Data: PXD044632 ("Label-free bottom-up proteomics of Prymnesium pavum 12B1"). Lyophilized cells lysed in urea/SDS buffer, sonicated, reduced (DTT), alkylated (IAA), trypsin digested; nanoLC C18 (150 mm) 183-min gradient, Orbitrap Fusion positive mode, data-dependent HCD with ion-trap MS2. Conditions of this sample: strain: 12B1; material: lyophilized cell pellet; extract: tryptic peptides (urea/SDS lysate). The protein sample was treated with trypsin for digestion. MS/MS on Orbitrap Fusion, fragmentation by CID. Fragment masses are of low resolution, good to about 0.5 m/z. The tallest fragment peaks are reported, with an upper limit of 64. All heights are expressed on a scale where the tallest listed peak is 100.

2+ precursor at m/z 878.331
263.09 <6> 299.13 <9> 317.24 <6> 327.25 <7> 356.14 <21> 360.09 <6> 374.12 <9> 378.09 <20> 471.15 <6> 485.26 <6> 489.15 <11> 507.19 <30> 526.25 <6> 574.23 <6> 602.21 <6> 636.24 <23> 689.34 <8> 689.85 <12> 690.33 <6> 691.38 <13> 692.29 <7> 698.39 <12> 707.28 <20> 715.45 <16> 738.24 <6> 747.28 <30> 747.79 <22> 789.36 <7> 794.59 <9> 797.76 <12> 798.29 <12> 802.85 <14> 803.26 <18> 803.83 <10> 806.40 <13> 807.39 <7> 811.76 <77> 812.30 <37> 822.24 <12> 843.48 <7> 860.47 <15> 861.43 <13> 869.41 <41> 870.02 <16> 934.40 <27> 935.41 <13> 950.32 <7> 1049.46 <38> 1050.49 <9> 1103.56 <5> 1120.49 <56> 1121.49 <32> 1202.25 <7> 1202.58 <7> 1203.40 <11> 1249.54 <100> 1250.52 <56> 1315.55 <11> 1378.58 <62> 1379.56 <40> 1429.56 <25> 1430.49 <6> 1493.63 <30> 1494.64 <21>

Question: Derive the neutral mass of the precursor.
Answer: Take the m/z, subtract 1.00728, multiply what remains by 2, and you get 1754.647 Da.

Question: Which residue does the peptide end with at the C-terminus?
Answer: Residue: aspartate (D).

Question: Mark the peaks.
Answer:
m/z 263.09: y2 +ED
m/z 378.09: y3 +D
m/z 507.19: y4 +E
m/z 636.24: y5 +E
m/z 707.28: y6 +A
m/z 822.24: y7 +D
m/z 950.32: y8 +Q
m/z 1202.58: y10 +HD
m/z 1315.55: y11 +I
m/z 1429.56: y12 +N
m/z 715.45: y12²⁺
m/z 327.25: b2 +YY
m/z 691.38: b5 +NIH
m/z 806.40: b6 +D
m/z 934.40: b7 +Q
m/z 1049.46: b8 +D
m/z 1120.49: b9 +A
m/z 1249.54: b10 +E
m/z 1378.58: b11 +E
m/z 689.85: b11²⁺
m/z 1493.63: b12 +D
m/z 747.28: b12²⁺
m/z 811.76: b13²⁺ +E
m/z 360.09: y3-H2O
m/z 489.15: y4-H2O
m/z 689.34: y6-H2O
m/z 789.36: b6-NH3
m/z 1103.56: b9-NH3
m/z 299.13: a2
m/z 526.25: a4
m/z 869.41: parent-H2O²⁺
m/z 692.29: b5 M+1
m/z 807.39: b6 M+1
m/z 935.41: b7 M+1
m/z 1050.49: b8 M+1
m/z 1121.49: b9 M+1
m/z 1250.52: b10 M+1
m/z 1379.56: b11 M+1
m/z 1430.49: y12 M+1
m/z 1494.64: b12 M+1

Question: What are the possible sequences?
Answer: YYNIHDQDAEEDED [99%]